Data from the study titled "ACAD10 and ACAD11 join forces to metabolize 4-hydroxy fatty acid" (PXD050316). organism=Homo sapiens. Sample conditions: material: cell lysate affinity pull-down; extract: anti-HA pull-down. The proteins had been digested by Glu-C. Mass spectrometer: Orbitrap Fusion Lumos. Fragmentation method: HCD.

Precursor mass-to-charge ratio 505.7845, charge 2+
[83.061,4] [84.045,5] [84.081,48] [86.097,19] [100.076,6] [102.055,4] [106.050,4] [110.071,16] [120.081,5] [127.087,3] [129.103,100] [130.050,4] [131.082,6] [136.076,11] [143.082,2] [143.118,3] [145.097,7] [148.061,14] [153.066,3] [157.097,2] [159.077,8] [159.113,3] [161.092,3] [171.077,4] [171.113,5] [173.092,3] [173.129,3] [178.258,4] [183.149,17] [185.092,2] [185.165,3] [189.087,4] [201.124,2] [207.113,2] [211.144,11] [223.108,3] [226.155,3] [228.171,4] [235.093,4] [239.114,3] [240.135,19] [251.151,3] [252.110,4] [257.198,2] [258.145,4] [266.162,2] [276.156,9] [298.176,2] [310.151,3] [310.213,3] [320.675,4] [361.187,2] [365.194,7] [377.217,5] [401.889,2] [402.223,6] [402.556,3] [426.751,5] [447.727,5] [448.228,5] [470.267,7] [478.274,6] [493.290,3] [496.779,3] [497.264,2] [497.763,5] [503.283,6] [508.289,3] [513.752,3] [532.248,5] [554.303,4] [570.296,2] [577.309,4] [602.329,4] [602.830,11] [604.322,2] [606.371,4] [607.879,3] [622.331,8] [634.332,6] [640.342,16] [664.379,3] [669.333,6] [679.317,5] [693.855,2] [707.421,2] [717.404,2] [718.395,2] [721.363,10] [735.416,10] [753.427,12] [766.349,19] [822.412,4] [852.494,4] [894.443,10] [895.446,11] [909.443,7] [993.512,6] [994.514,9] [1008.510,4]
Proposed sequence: ASVLHNLKE 99%
PTMs: none | Error: -1.2 ppm | Share of listed intensity explained: 38% | Bond coverage: 8 of 8 | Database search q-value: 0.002 | Source protein: Myosin-9 (MYH9, P35579) | Neutral mass: 1009.554 Da
Annotated peaks: {"84.045": "Imm-E-H2O", "84.081": "Imm-K-NH3", "86.097": "Imm-L/I", "102.055": "Imm-E", "110.071": "Imm-H", "130.050": "y1-H2O+", "131.082": "a2+", "148.061": "y1+", "159.077": "b2+", "240.135": "b3-H2O+", "258.145": "b3+", "276.156": "y2+", "320.675": "y5++", "365.194": "int LHN", "377.217": "y6++", "426.751": "y7++", "470.267": "y8++", "478.274": "int LHNL", "493.290": "int HNLK", "496.779": "parent-H2O++", "503.283": "y4+", "508.289": "b5+", "604.322": "b6-H2O+", "622.331": "b6+", "640.342": "y5+", "707.421": "a7+", "717.404": "b7-H2O+", "718.395": "b7-NH3+", "735.416": "b7+", "753.427": "y6+", "852.494": "y7+"}